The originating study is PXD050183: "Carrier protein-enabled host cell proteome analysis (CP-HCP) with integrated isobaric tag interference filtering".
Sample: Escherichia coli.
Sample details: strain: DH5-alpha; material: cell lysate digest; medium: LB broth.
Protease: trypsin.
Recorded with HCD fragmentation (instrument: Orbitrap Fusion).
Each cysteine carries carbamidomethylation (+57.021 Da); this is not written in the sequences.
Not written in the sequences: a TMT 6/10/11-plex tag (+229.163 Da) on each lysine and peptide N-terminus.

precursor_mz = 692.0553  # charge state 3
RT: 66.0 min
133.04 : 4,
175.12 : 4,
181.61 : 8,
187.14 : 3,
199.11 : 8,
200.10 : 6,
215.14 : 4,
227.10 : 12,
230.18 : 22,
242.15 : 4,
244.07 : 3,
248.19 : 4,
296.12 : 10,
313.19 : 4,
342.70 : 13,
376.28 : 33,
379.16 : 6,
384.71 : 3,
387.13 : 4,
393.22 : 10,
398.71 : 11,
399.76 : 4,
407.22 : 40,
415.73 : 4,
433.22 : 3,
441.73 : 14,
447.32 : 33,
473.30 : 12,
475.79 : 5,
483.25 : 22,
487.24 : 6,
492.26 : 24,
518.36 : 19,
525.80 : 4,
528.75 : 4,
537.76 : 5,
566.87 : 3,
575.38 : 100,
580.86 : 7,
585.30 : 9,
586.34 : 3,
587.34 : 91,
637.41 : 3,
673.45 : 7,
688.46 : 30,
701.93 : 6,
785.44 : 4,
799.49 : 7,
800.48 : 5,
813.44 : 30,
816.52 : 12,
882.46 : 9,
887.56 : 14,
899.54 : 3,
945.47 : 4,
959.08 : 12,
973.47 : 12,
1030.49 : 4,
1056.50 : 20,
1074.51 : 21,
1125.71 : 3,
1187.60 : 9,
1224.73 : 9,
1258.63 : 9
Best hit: GSVNPECTLAQLGAAK
Reliability: 0.99
Intensity explained: 62%
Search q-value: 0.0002
Taxon: Escherichia coli
Observed mass: 2073.144 Da
Peaks accounted for:
376.28: y1 +K
447.32: y2 +A
518.36: y3 +A
575.38: y4 +G
688.46: y5 +L
816.52: y6 +Q
887.56: y7 +A
473.30: b3 +GSV
587.34: b4 +N
813.44: b6 +PE
973.47: b7 +C
1074.51: b8 +T
1187.60: b9 +L
1258.63: b10 +A
799.49: y6-NH3
1056.50: b8-H2O
785.44: a6
945.47: a7
187.14: int TL-CO
199.11: int PE-CO
200.10: int AQ
215.14: int TL
227.10: int PE
242.15: int QL
313.19: int LAQ
387.13: int PEC
133.04: imm. C(cam)